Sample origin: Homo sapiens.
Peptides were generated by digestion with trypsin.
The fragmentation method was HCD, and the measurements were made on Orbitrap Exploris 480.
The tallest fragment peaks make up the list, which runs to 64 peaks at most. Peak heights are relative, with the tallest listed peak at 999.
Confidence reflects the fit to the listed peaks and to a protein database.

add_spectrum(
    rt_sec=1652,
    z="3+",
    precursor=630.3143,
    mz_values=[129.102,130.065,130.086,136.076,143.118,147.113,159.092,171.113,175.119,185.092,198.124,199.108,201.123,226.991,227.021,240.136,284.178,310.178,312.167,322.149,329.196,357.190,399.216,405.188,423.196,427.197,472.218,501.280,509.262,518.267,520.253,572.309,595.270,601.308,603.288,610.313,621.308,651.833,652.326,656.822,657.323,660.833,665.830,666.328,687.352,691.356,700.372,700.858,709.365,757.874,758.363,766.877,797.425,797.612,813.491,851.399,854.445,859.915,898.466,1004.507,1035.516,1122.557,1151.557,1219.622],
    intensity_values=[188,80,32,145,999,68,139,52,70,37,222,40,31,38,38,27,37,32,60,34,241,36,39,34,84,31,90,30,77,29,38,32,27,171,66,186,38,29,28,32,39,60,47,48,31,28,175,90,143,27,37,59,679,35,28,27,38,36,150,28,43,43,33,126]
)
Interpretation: (cam)-IWDPTPSHTPAGAATPGR (prob. 0.85) / anything else (prob. 0.15)
Molecular formula: C83H125N25O26; Calculated monoisotopic mass: 1887.9228 Da; Error: -0.9 ppm; Bonds covered: 14 of 17; From protein: Splicing factor 3B subunit 1 (SF3B1, O75533); Precursor neutral mass: 1887.921 Da; Order not fixed by the main ion series: A11-G12, A14-T15, P16-G17
Fragment annotation:
  143.118 a1
  159.092 imm(W)
  171.113 b1
  175.119 y1
  185.092 int(PS)
  199.108 int(PT)
  312.167 y3-NH3
  322.149 int(PSH)
  329.196 y3
  357.190 b2
  399.216 y9++
  423.196 int(TPSH)
  472.218 b3
  501.280 y5
  509.262 y11-H2O++
  518.267 y11++
  520.253 int(PTPSH)
  572.309 y6
  601.308 y13-H2O++
  610.313 y13++
  651.833 y14-H2O++
  652.326 y14-NH3++
  660.833 y14++
  700.372 y8
  700.858 y15-NH3++
  709.365 y15++
  757.874 y16-H2O++
  758.363 y16-NH3++
  766.877 y16++
  797.425 y9
  851.399 y17-NH3++
  859.915 y17++
  898.466 y10
  1035.516 y11
  1122.557 y12
  1219.622 y13